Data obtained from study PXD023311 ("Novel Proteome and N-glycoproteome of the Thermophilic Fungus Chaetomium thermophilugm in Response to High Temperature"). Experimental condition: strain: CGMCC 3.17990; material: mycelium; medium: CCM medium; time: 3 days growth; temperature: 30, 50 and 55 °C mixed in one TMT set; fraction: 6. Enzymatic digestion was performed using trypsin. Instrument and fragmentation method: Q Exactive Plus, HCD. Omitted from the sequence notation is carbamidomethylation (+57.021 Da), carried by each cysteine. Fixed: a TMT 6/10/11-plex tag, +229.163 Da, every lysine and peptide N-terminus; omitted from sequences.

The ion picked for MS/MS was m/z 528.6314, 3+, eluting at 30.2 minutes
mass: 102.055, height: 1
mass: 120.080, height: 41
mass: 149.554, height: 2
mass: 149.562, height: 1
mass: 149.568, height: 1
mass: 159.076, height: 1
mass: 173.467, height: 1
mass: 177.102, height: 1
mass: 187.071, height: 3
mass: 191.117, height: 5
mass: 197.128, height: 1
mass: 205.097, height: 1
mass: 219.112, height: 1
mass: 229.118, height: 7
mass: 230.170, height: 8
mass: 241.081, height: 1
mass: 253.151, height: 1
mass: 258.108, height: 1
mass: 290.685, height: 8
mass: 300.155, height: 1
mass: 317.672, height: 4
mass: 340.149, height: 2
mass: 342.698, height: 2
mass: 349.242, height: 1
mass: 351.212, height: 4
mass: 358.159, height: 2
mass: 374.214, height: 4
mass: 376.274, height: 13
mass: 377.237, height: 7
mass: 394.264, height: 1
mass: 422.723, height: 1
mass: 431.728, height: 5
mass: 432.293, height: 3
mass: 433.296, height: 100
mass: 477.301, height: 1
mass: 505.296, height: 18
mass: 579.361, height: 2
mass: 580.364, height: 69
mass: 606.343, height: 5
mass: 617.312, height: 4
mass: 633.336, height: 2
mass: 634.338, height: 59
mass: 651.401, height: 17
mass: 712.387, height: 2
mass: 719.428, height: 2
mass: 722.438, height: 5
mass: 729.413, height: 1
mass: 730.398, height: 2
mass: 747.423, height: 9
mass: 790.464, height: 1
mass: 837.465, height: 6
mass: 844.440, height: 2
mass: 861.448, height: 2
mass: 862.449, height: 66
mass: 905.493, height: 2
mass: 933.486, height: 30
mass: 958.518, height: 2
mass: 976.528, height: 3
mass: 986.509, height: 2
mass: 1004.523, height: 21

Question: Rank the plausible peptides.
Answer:
- FQELDAAFGK: very high, 99%

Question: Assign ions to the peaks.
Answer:
immonium E: 102.055
immonium F: 120.080
DA-CO internal: 159.076
FG-CO internal: 177.102
DA internal: 187.071
AF-CO internal: 191.117
FG internal: 205.097
AF internal: 219.112
LD internal: 229.118
cleaved tag: 230.170
QE internal: 258.108
y3^2: 290.685
LDA internal: 300.155
ELD-H2O internal: 340.149
a1: 349.242
ELD internal: 358.159
y1: 376.274
b1: 377.237
y2: 433.296
a2: 477.301
b2: 505.296
y3: 580.364
a3: 606.343
b3-NH3: 617.312
b3: 634.338
y4: 651.401
a4: 719.428
y5: 722.438
b4-H2O: 729.413
b4-NH3: 730.398
b4: 747.423
y6: 837.465
b5-H2O: 844.440
b5: 862.449
a6: 905.493
b6: 933.486
a7: 976.528
b7-H2O: 986.509
b7: 1004.523

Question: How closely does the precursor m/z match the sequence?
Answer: With a calculated m/z of 528.6326, the error comes to -2.3 ppm.

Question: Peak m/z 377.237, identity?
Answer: m/z 377.237 is labelled b1, which refers to the first residue (F), charge 1+.